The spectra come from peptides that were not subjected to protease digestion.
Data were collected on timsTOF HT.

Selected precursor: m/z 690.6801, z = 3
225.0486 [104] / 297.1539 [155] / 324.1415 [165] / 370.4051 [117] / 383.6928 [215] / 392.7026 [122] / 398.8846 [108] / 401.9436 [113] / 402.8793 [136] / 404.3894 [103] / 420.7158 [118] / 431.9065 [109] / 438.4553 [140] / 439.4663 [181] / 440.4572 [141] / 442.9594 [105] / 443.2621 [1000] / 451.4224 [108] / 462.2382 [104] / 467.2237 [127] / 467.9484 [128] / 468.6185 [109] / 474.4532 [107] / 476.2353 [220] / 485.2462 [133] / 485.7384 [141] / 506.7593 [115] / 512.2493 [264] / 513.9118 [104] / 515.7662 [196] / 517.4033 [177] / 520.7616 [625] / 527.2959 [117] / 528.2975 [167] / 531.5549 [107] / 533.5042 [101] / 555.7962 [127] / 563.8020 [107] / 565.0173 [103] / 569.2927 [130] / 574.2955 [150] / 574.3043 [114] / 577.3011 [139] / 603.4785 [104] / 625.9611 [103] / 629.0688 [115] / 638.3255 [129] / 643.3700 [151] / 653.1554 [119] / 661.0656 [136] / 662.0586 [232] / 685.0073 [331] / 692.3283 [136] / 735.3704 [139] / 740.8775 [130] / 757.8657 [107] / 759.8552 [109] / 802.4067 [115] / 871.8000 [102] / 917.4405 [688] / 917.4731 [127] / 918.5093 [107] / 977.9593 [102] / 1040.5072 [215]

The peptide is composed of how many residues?
Number of residues: 18.

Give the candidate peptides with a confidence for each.
EQRLEQGQAIDDLMPAQK
Estimated probability: 99%

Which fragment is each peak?
m/z 443.2621: y4
m/z 917.4405: y8
m/z 520.7616: b9^2
m/z 685.0073: prec-NH3^3
m/z 512.2493: b9-NH3^2
m/z 476.2353: b8-H2O^2
m/z 383.6928: b6-H2O^2
m/z 1040.5072: b9
m/z 515.7662: y9^2
m/z 297.1539: PAQ internal
m/z 577.3011: b10^2
m/z 692.3283: b12^2
m/z 485.2462: b8^2
m/z 638.3255: b5-H2O
m/z 392.7026: b6^2
m/z 527.2959: b4
m/z 506.7593: y9-H2O^2
m/z 802.4067: y7
m/z 574.3043: y5

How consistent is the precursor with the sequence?
The theoretical value, m/z 690.6810, yields a relative error of -1.3 ppm.

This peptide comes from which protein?
Creatine kinase B-type (Ckb, Q04447), residues 364 to 381.

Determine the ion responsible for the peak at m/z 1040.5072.
m/z 1040.5072 is identified as b9, representing the first 9 residues (EQRLEQGQA), charge 1+.

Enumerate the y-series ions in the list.
y4, y5, y7, y8 and y9.